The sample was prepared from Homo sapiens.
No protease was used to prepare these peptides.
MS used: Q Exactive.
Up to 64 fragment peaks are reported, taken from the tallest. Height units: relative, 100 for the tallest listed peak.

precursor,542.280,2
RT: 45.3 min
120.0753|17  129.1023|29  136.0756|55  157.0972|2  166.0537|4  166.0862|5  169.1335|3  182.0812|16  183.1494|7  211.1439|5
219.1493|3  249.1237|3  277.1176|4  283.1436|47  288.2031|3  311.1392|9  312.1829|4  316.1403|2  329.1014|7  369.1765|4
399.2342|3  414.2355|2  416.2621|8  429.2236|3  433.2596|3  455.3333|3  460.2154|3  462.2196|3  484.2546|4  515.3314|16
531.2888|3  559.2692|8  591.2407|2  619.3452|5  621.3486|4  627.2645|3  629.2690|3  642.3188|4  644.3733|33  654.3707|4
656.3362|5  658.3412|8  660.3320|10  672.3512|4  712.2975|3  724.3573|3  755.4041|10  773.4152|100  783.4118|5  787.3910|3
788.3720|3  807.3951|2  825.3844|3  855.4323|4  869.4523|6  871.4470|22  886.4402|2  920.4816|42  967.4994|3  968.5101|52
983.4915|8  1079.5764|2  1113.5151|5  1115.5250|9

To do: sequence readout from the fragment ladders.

Since the precursor at m/z 542.280 has charge 2+, its neutral mass is 1082.545 Da.

From a start of water plus a proton (19.018), the y ions read from the C-terminal end:
y2 288.2031: +269.1853 = a gap, perhaps L/I + R
y3 416.2621: +128.0590 = Q
y4 515.3314: +99.0693 = V
y5 644.3733: +129.0419 = E
y6 773.4152: +129.0419 = E
y7 920.4816: +147.0664 = F
From the last y ion up to MH+: 163.07 = Y

That gives YFEEVQ<269.1853>; these steps do not settle the rest.

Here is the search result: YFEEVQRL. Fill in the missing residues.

The gap of 269.1853 is RL, calculated 269.185.
Whole peptide: calculated 1082.540 Da, measured 1082.545.

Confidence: almost certain, 99%
Peak annotations: 288.2031 y2; 416.2621 y3; 515.3314 y4; 644.3733 y5; 773.4152 y6; 920.4816 y7; 311.1392 b2; 399.2342 y3-17; 755.4041 y6-18; 283.1436 a2; 249.1237 int. FE-28; 277.1176 int. FE; 136.0756 imm Y